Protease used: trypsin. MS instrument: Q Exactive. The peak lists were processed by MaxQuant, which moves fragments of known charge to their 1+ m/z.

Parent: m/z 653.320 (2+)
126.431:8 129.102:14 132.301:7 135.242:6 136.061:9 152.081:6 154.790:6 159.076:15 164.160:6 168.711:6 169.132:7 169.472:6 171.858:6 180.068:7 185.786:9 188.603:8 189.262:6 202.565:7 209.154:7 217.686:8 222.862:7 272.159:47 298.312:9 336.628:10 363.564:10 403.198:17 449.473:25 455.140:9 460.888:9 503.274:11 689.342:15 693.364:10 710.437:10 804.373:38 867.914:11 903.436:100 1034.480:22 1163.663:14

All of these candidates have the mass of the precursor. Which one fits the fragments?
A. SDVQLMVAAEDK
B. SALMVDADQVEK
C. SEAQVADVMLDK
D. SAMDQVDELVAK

Select B (SALMVDADQVEK). Matches among the b and y ions: 0 for A, 8 for B, 0 for C and 1 for D.

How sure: very strong, 99%
Assigned peaks:
m/z 503.274: y4
m/z 689.342: y6
m/z 804.373: y7
m/z 903.436: y8
m/z 1034.480: y9
m/z 159.076: b2
m/z 272.159: b3
m/z 403.198: b4
m/z 129.102: y1-18